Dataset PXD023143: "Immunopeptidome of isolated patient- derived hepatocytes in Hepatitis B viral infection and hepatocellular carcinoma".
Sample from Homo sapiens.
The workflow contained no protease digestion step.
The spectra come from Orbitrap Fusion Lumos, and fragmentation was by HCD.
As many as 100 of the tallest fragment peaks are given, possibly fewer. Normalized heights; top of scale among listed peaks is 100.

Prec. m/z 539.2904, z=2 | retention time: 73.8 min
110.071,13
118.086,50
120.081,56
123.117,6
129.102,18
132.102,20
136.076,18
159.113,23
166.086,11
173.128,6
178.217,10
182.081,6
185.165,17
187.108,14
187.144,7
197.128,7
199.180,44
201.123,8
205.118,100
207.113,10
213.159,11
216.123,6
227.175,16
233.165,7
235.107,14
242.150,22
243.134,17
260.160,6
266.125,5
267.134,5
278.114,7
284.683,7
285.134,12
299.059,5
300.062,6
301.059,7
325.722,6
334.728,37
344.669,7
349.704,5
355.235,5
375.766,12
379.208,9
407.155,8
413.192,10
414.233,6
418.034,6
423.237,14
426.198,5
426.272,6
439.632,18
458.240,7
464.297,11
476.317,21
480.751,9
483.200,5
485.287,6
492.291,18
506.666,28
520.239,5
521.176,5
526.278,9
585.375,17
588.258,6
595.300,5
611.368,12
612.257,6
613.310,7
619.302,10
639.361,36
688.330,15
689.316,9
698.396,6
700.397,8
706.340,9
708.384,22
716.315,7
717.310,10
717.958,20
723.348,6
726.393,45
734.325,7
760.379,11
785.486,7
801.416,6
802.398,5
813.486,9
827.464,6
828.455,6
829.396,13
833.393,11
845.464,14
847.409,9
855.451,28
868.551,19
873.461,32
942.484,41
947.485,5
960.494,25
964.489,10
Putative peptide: LLQHFSFSV (0.99)
Elemental formula: C52H76N12O13
Monoisotopic mass: 1076.5655 Da
Precursor mass error: +0.7 ppm
Cleavages seen: 8 of 8
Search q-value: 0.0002
Observed mass: 1076.566 Da
Order not fixed by the main ion series: none
Identified fragments:
mz,ion
118.086,y(1)
205.118,y(2)
723.348,y(6)
964.489,y(8)
227.175,b(2)
355.235,b(3)
492.291,b(4)
639.361,b(5)
726.393,b(6)
873.461,b(7)
960.494,b(8)
480.751,b(8)++
187.108,y(2)-H2O
833.393,y(7)-H2O
708.384,b(6)-H2O
855.451,b(7)-H2O
942.484,b(8)-H2O
199.180,a(2)
464.297,a(4)
611.368,a(5)
698.396,a(6)
845.464,a(7)
207.113,int. FS-CO
235.107,int. FS
242.150,int. LQ
266.125,int. QH
285.134,int. HF
379.208,int. LQH
413.192,int. QHF
526.278,int. LQHF
110.071,imm(H)
120.081,imm(F)